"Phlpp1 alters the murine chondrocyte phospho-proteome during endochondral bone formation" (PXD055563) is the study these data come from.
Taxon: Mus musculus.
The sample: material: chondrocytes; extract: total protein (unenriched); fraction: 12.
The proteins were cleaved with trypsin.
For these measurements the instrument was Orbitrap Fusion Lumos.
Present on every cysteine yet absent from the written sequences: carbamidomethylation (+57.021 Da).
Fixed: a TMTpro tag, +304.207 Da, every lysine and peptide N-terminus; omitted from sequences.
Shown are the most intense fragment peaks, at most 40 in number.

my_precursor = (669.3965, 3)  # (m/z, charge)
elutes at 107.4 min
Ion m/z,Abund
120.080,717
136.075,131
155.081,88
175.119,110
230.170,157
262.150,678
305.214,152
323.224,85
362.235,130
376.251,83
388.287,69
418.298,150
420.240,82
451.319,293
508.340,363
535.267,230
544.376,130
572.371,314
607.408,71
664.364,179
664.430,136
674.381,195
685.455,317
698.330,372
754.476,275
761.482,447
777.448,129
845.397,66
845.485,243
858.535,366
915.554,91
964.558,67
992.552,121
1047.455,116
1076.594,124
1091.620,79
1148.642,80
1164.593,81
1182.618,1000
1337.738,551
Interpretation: GPILCFVGPPGVGK
P(correct): 0.99
PTMs: only the fixed ones
Elemental formula: C81[13C]14H154N18[15N]4O22S
Matched intensity: 46%
Bond coverage: 12 of 13
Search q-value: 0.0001
Organism: Mus musculus
Neutral mass: 2005.168 Da
Stretches of unproven order: P2-I3
Annotated peaks: 451.319 y1; 508.340 y2; 607.408 y3; 664.430 y4; 761.482 y5; 858.535 y6; 915.554 y7; 362.235 b1; 572.371 b3; 685.455 b4; 845.485 b5; 992.552 b6; 1091.620 b7; 1148.642 b8; 544.376 a3; 964.558 a6; 155.081 internal GP; 120.080 imm F; 305.214 tag ion
Another precursor seems to contribute: LMDLLADSR (2+), giving 175.119 y1; 262.150 y2; 664.364 b3; 674.381 y6; 777.448 b4; 1076.594 b7